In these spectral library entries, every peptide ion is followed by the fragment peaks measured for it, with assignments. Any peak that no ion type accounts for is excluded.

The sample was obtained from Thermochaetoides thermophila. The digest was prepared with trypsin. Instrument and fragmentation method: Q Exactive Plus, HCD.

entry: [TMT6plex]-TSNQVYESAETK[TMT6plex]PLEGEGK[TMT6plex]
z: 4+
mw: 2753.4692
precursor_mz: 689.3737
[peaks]
136.075: 0.40 immonium Y
230.169: 0.29 intact tag
293.112: 0.12 int(YE)
376.274: 0.10 y1
418.249: 0.07 b2
433.296: 0.18 y2
441.301: 0.08 int(TK[TMT6plex]-18)
459.311: 0.07 int(TK[TMT6plex])
532.291: 0.16 b3
619.359: 0.29 y4
632.356: 0.11 a4
658.402: 0.11 y8^2
658.905: 0.12 y8^2+i
660.350: 0.93 b4
708.926: 0.29 y9^2
731.424: 0.10 a5
748.401: 0.17 y5
759.418: 1.00 b5
764.444: 0.07 y10-18^2
773.446: 0.40 y10^2
808.964: 0.22 y11^2
852.481: 0.44 y12^2
898.976: 0.11 b12^2
907.997: 0.10 y13-18^2
917.002: 0.29 y13^2
922.481: 0.20 b6
958.538: 0.70 y7
989.526: 0.07 y14-18^2
998.533: 0.36 y14^2
1051.523: 0.11 b7
//
Confidence: almost certain

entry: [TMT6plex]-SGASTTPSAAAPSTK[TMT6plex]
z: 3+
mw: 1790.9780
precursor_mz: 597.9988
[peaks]
167.081: 0.08 int(PS-18)
185.092: 0.08 int(PS)
230.170: 0.19 intact tag
327.165: 0.07 int(PSAA)
331.206: 0.18 y4^2
376.275: 0.11 y1
477.322: 0.10 y2
564.353: 0.15 y3
615.330: 0.08 b5-18
633.338: 0.11 b5
661.407: 1.00 y4
716.374: 0.14 b6-18
732.443: 0.15 y5
734.387: 0.58 b6
803.477: 0.09 y6
989.506: 0.09 b9
1060.549: 0.10 b10
1131.578: 0.10 b11
//
Confidence: almost certain

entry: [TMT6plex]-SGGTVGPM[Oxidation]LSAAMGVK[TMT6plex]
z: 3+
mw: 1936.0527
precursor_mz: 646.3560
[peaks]
230.170: 0.39 intact tag
376.275: 0.80 y1
475.343: 0.28 y2
532.295: 0.26 b4
532.364: 0.96 y3
631.362: 0.59 b5
663.405: 0.34 y4
688.381: 1.00 b6
734.441: 0.32 y5
805.482: 0.19 y6
892.517: 0.15 y7
932.468: 0.21 b8
//
Confidence: almost certain

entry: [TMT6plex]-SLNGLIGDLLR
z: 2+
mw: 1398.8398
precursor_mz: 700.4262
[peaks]
175.118: 0.55 y1
230.169: 0.62 intact tag
317.201: 0.30 b1
401.286: 0.85 y3
430.286: 0.19 b2
544.328: 0.18 b3
601.348: 0.19 b4
686.433: 0.18 a5
691.917: 0.28 precursor-17^2
696.423: 0.31 b5-18
714.432: 0.48 b5
809.509: 0.21 b6-18
827.518: 0.22 b6
856.523: 0.19 y8
970.564: 0.27 y9
999.564: 1.00 b8
1083.648: 0.27 y10
1112.653: 0.23 b9
//
Confidence: almost certain